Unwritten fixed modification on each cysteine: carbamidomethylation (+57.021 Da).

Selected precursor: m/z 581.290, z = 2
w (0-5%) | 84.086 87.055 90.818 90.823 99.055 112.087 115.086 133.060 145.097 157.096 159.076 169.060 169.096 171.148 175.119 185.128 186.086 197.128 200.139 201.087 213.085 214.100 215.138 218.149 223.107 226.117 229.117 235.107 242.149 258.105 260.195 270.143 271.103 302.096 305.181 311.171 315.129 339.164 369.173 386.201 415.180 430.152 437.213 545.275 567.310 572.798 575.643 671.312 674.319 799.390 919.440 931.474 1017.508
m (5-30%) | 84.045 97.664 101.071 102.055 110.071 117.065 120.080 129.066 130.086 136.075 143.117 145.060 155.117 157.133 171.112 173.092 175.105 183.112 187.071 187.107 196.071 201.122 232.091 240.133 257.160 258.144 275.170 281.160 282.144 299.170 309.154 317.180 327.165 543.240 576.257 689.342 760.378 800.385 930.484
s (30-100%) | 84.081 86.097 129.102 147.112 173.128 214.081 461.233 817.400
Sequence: GSSLGALN[+0.9840]GEQK (prob. 0.99)
Formula: C47H80N14O20
Monoisotopic mass: 1160.5673 Da
Bond coverage: 9 of 11
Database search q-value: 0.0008
Measured neutral mass: 1160.565 Da
Residues whose order the peaks leave open: G1-S2, G9-E10
Fragment assignments:
y1: 147.11
y2: 275.17
y4: 461.23
y5: 576.26
y6: 689.34
y7: 760.38
y8: 817.40
y9: 930.48
y10: 1017.51
b2: 145.06
b3: 232.09
y1-H2O: 129.10
y1-NH3: 130.09
y2-H2O: 257.16
y2-NH3: 258.14
y3-H2O: 386.20
y8-H2O: 799.39
b3-H2O: 214.08
b4-H2O: 327.17
a2: 117.07
internal GA: 129.07
internal LG-CO: 143.12
internal AL-CO: 157.13
internal GE-CO: 159.08
internal GE-H2O: 169.06
internal LG: 171.11
internal SL-CO: 173.13
internal SL-H2O: 183.11
internal AL: 185.13
internal GE: 187.07
internal SL: 201.12
internal LN[+0.9840]: 229.12
internal LGA: 242.15
internal EQ: 258.11
internal N[+0.9840]GE: 302.10
internal GEQ: 315.13
internal LN[+0.9840]GE: 415.18
internal N[+0.9840]GEQ: 430.15
E-H2O immonium: 84.05
K-NH3 immonium: 84.08
L/I immonium: 86.10
Q immonium: 101.07
E immonium: 102.06

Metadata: Proteins were digested with trypsin. Instrument: Q Exactive Plus; fragmentation: HCD.